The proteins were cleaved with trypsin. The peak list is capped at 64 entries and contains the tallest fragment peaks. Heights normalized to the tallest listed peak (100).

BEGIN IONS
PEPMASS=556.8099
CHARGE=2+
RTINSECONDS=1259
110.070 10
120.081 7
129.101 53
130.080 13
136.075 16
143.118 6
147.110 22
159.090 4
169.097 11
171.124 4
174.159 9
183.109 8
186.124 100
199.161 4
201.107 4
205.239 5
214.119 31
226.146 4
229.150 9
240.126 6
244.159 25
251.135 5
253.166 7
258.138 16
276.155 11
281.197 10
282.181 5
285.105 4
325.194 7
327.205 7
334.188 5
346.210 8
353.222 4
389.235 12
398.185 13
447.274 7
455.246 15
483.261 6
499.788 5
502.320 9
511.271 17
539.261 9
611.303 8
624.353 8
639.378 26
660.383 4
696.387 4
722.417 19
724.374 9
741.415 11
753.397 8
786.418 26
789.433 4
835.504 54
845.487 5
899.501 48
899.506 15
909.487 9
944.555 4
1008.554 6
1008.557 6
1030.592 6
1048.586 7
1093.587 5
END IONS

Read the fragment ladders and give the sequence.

Precursor m/z 556.8099, charge 2+, neutral mass 1111.605 Da.

For the y series, read from the C-terminus and start from water plus a proton (19.018):
y1 147.110: +128.092 = K
y2 276.155: +129.045 = E
y3 389.235: +113.080 = L/I
y4 502.320: +113.085 = L/I
y5 639.378: +137.058 = H
y6 786.418: +147.040 = M(+15.99)
y7 899.501: +113.083 = L/I
Subtracting the last y ion from MH+: 213.11 = perhaps G + R, or N + V (order unknown)

Starting from a proton (1.007), the b series reads from the N-terminus:
b2 214.119: +213.112 = perhaps G + R, or N + V (order unknown)
b3 327.205: +113.086 = L/I
b5 611.303: +284.098 = perhaps H + M(+15.99) (order unknown)
b6 724.374: +113.071 = L/I
(MH+ - H2O) less the final b ion: 370.23 = residues left unassigned

That gives (213.112 Da)LM(+15.99)HLLEK; these steps do not settle the rest. L = Leu or Ile.

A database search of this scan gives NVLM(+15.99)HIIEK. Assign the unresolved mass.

213.112 = NV (calculated 213.111)
Its calculated mass is 1111.606 Da, and the precursor gives 1111.605.

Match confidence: 0.99
Fragment matches:
147.11 → y1
276.16 → y2
389.24 → y3
502.32 → y4
639.38 → y5
786.42 → y6
899.50 → y7
499.79 → y8 2+
214.12 → b2
327.21 → b3
611.30 → b5
724.37 → b6
129.10 → y1-H2O
722.42 → y6-CH4SO
835.50 → y7-CH4SO
660.38 → b6-CH4SO
186.12 → a2
696.39 → a6
398.19 → internal-LM(+15.99)H
511.27 → internal-LM(+15.99)HI
110.07 → imm. H